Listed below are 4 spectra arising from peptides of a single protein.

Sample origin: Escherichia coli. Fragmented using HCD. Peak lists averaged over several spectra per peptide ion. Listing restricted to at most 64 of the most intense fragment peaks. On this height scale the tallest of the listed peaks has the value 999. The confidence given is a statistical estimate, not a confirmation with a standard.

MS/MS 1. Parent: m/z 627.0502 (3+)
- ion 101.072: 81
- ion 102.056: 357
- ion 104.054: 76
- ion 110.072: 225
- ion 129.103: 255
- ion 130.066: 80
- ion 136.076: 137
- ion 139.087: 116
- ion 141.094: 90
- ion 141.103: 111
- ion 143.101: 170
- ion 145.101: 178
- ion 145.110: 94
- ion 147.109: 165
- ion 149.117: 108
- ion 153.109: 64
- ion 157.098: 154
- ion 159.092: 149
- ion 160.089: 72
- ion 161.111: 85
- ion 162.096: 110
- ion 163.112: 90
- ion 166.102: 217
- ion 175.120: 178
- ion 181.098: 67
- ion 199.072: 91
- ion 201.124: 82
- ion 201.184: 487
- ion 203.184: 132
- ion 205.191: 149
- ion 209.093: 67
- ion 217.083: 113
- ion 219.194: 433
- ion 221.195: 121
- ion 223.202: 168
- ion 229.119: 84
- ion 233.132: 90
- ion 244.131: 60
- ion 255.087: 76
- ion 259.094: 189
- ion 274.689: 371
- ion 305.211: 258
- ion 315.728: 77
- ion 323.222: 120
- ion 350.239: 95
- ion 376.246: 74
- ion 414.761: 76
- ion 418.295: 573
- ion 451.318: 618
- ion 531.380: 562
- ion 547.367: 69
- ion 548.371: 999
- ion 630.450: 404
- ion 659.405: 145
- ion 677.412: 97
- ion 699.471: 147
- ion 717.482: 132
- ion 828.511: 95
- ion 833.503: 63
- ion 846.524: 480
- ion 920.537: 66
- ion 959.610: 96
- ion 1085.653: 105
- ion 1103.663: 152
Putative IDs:
1) [iTRAQ8plex]-LLVSELSGVEPK[iTRAQ8plex] [99%]
Fragment ions: imm. E (102.056) | internal GV-CO (129.103) | internal GV (157.098) | internal SE-H2O (199.072) | internal LS (201.124) | internal SE (217.083) | internal VE (229.119) | internal SGV (244.131) | y2++ (274.689) | whole tag (305.211) | b1 (418.295) | y1 (451.318) | b2 (531.380) | y2 (548.371) | b3 (630.450) | y3-H2O (659.405) | y3 (677.412) | b4-H2O (699.471) | b4 (717.482) | b5-H2O (828.511) | y5 (833.503) | b5 (846.524) | y6 (920.537) | b6 (959.610) | b8-H2O (1085.653) | b8 (1103.663)

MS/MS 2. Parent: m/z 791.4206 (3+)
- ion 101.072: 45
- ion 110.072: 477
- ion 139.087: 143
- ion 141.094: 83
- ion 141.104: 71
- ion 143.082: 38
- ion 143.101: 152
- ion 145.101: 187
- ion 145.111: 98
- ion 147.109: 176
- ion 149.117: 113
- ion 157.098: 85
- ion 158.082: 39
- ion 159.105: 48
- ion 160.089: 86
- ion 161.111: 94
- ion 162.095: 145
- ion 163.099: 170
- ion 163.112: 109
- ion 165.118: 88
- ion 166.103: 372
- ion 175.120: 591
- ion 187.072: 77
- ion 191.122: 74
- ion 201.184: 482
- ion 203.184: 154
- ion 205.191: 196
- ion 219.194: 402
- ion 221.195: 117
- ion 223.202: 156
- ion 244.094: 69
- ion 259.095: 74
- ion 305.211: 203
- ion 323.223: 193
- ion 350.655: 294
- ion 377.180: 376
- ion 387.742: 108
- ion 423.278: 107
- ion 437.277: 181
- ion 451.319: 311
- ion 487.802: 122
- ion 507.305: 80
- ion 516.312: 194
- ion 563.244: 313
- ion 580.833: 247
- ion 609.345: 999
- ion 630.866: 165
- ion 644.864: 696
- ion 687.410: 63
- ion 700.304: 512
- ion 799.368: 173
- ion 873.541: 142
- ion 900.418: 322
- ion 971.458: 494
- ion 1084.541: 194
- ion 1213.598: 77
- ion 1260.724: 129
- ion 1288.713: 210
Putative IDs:
1) [iTRAQ8plex]-RIEAVTGEGAIATVHADSDR [99%]
Fragment ions: imm. H (110.072) | y1 (175.120) | internal GE (187.072) | internal GEG (244.094) | whole tag (305.211) | y6++ (350.655) | y3 (377.180) | b4++ (387.742) | b5++ (437.277) | b6++ (487.802) | b7-H2O++ (507.305) | b7++ (516.312) | y5 (563.244) | b8++ (580.833) | b9++ (609.345) | b10++ (644.864) | y6 (700.304) | y7 (799.368) | b5 (873.541) | y8 (900.418) | y9 (971.458) | y10 (1084.541) | a10 (1260.724) | b10 (1288.713)

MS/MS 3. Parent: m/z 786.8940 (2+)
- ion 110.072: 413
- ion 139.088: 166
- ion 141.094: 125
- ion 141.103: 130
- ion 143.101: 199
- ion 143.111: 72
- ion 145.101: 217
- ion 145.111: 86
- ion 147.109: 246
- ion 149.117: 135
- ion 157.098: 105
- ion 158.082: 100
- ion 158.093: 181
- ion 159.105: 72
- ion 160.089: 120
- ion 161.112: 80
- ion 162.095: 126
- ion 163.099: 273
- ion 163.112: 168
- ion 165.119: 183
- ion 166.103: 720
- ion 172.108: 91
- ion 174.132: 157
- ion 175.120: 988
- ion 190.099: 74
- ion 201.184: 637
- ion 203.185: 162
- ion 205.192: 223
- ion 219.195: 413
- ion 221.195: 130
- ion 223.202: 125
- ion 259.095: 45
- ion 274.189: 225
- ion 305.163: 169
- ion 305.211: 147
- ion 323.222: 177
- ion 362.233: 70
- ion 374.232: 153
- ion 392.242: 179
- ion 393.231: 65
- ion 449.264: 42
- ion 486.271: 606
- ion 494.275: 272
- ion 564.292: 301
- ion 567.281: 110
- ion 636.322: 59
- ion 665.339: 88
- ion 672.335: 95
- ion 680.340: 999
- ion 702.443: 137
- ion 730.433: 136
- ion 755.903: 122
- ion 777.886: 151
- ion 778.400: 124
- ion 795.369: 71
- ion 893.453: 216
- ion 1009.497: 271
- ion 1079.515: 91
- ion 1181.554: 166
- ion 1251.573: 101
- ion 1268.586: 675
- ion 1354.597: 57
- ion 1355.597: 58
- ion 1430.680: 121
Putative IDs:
1) [iTRAQ8plex]-SGDTLDGETAFR [99%]
Fragment ions: y1-NH3 (158.093) | y1 (175.120) | y2-NH3 (305.163) | whole tag (305.211) | b1 (392.242) | y3 (393.231) | b2 (449.264) | y4 (494.275) | b3 (564.292) | b4 (665.339) | y6 (680.340) | precursor-H2O++ (777.886) | precursor-H2O++ isotope (778.400) | y7 (795.369) | b6 (893.453) | y9 (1009.497) | b8 (1079.515) | y11 (1181.554) | b10 (1251.573)

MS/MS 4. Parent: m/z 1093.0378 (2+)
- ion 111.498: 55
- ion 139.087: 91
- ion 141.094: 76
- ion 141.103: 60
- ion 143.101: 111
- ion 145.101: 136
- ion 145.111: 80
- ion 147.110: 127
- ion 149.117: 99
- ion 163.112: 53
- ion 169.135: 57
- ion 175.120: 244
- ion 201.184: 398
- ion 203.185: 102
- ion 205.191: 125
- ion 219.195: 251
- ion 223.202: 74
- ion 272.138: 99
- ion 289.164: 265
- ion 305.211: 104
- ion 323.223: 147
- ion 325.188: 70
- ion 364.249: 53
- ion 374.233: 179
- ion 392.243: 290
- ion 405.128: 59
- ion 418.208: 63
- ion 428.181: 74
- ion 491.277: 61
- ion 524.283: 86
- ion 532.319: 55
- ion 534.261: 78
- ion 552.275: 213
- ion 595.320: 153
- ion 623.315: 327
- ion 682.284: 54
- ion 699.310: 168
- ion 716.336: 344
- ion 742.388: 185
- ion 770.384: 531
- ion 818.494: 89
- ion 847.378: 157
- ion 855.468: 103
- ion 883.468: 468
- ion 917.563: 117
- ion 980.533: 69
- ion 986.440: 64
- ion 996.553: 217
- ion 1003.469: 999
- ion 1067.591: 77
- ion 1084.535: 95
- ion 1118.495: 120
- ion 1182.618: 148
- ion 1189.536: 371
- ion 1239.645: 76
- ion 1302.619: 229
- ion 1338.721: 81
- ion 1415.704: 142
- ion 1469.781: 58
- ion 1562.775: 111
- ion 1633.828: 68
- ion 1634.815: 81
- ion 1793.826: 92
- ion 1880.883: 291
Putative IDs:
1) [iTRAQ8plex]-SC[Carbamidomethyl]AFLIADGVMPSNENR [99%]
Fragment ions: y1 (175.120) | y2-NH3 (272.138) | y2 (289.164) | whole tag (305.211) | a1 (364.249) | b1 (392.243) | y3 (418.208) | internal PSNE (428.181) | a2 (524.283) | b2-H2O (534.261) | b2 (552.275) | a3 (595.320) | b3 (623.315) | y6-NH3 (699.310) | y6 (716.336) | a4 (742.388) | b4 (770.384) | y7 (847.378) | a5 (855.468) | b5 (883.468) | y9-NH3 (986.440) | b6 (996.553) | y9 (1003.469) | b7 (1067.591) | precursor-NH3++ (1084.535) | y10 (1118.495) | b8 (1182.618) | y11 (1189.536) | b9 (1239.645) | y12 (1302.619) | b10 (1338.721) | y13 (1415.704) | y14 (1562.775) | y15 (1633.828) | y15 isotope (1634.815) | y16 (1793.826)

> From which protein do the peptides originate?
Alanine--tRNA ligase (alaS, P00957).

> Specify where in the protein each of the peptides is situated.
SCAFLIADGVMPSNENR (290-306), SGDTLDGETAFR (386-397), RIEAVTGEGAIATVHADSDR (694-713), LLVSELSGVEPK (773-784).

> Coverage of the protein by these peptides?
Coverage = 61/876 residues = 7%.